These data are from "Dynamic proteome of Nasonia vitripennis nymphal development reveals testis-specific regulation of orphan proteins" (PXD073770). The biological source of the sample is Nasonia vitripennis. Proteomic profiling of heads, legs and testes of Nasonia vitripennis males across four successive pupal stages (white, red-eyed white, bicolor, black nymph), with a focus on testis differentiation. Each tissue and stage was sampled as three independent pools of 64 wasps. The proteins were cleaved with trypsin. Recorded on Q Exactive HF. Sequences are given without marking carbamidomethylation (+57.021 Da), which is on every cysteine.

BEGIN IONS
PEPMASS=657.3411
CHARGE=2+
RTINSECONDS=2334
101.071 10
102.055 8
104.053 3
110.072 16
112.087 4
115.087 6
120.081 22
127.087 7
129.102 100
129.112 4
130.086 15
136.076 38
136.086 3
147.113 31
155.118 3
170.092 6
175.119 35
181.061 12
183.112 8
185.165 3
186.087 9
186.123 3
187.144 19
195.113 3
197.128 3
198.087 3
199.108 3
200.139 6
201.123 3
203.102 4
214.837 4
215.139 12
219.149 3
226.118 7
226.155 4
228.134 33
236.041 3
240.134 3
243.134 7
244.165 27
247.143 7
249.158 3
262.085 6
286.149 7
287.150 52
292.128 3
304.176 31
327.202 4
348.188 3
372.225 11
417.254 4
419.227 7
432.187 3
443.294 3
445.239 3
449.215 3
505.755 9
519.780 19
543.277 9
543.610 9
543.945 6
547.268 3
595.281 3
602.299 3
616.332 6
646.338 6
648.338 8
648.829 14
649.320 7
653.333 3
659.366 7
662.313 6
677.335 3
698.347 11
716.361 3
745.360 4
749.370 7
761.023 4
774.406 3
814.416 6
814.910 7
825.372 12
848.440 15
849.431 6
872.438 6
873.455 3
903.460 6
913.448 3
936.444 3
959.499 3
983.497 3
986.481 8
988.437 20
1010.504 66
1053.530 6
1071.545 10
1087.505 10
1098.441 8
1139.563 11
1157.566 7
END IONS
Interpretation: FRPSNFVYQR
Reliability: almost certain, 99%
Chemical formula: C61H88N18O15 | Monoisotopic mass: 1312.6677 Da | Share of listed intensity explained: 34% | Bond coverage: 6 of 9 | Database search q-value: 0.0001 | Protein's organism: Nasonia vitripennis | Neutral mass: 1312.668 Da
Fragment ions: 175.119 = y1, 913.448 = y7, 1010.504 = y8, 505.755 = y8++, 304.176 = b2, 602.299 = b5, 749.370 = b6, 848.440 = b7, 1139.563 = b9, 286.149 = y2-NH3, 449.215 = y3-NH3, 287.150 = b2-NH3, 648.338 = p-H2O++, 648.829 = p-NH3++, 101.071 = immonium Q, 112.087 = immonium R-NH3, 120.081 = immonium F, 129.112 = immonium R, 136.076 = immonium Y